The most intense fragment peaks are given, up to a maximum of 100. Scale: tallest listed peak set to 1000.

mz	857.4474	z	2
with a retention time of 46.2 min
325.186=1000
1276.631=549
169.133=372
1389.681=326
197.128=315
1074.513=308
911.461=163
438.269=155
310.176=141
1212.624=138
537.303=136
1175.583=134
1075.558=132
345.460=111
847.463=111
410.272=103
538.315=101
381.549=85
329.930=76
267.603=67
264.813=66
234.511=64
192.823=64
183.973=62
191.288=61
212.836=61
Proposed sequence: PVQLTTYAM[+15.9949]GVNIYK
Certainty: 0.99
Mods: oxidation on M9
Calculated mass: 1712.8807 Da
Intensity explained: 74%
Bond coverage: 8 of 14
Protein's organism: Homo sapiens
Neutral mass: 1712.880 Da
Residues whose order the peaks leave open: P1-V2, A8-V11, N12-I13, Y14-K15
Peak identities:
325.19 b3
1276.63 y11
169.13 a2
197.13 b2
1074.51 y9
911.46 y8
438.27 b4
310.18 y2
1212.62 y11-CH4SO
537.30 y4
1175.58 y10
847.46 y8-CH4SO
410.27 a4

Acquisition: The material is from Homo sapiens. For these spectra the fragmentation method was HCD.